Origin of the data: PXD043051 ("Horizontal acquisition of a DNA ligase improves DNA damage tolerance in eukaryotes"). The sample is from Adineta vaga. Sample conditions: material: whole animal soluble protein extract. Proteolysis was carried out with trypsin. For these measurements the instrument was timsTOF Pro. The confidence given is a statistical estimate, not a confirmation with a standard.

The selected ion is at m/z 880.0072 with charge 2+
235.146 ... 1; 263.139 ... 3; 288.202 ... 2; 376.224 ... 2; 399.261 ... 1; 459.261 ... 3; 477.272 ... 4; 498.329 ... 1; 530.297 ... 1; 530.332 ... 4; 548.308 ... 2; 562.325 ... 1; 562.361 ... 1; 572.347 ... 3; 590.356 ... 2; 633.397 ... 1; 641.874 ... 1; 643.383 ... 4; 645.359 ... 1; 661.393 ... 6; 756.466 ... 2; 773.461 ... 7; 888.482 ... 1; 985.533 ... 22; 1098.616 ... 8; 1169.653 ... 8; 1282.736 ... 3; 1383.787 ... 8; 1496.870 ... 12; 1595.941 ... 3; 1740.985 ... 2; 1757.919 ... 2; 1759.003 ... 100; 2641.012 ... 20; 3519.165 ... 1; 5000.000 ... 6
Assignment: YVLTLALPDKDIELR (0.99)
Calculated mass: 1757.9927 Da
Precursor error: +4.0 ppm
Bond coverage: 11 of 14
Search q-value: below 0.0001
Measured neutral mass: 1758.000 Da
Stretches of unproven order: D9-K10, I12-E13, L14-R15
Marked peaks:
235.146 a2
263.139 b2
288.202 y2
376.224 b3
399.261 int(LTLA)
459.261 b4-H2O
477.272 b4
530.332 y4
562.361 a5
572.347 b5-H2O
590.356 b5
633.397 a6
641.874 y11(2+)
643.383 b6-H2O
645.359 y5
661.393 b6
756.466 b7-H2O
888.482 y7
985.533 y8
1098.616 y9
1169.653 y10
1282.736 y11
1383.787 y12
1496.870 y13
1595.941 y14
1759.003 precursor